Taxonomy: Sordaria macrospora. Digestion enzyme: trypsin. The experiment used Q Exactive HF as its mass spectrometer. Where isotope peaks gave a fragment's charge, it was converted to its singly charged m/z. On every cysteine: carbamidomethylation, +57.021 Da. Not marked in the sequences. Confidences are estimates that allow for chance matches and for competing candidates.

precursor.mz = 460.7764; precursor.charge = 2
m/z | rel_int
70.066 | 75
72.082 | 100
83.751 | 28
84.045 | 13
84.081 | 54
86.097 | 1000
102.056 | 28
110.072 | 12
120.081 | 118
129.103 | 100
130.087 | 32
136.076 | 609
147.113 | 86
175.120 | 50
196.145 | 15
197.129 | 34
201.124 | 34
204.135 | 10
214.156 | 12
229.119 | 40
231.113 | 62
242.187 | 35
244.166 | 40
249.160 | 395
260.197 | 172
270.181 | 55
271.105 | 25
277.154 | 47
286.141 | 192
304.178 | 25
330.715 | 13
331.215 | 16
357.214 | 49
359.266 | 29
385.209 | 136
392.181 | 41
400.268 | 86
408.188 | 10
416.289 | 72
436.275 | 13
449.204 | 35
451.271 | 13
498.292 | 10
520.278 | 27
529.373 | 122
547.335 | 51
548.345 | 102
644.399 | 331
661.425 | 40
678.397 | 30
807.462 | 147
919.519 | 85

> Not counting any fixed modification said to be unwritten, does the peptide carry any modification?
None.

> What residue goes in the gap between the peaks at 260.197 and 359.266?
With a residue mass of 99.068, valine (V) matches the gap of 99.069.

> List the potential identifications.
LYDLGVLK
Assignment confidence: very strong

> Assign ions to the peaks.
147.113 y1 | 260.197 y2 | 359.266 y3 | 416.289 y4 | 529.373 y5 | 644.399 y6 | 807.462 y7 | 277.154 b2 | 392.181 b3 | 129.103 y1-H2O | 130.087 y1-NH3 | 242.187 y2-H2O | 249.160 a2 | 201.124 int(DL-CO) | 229.119 int(DL) | 270.181 int(LGV) | 286.141 int(DLG) | 385.209 int(DLGV) | 449.204 int(YDLG) | 72.082 imm. V | 84.081 imm. K-NH3 | 86.097 imm. L/I | 136.076 imm. Y

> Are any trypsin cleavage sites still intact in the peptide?
It has none.

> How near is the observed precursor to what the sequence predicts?
Calculation gives m/z 460.7762, hence an error of +0.4 ppm.

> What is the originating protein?
catechol O-methyltransferase (SMACR_03043, A0A8S8ZNT0), residues 153 to 160.

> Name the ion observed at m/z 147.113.
The ion at m/z 147.113 is y1, corresponding to the last residue (K), charge 1+.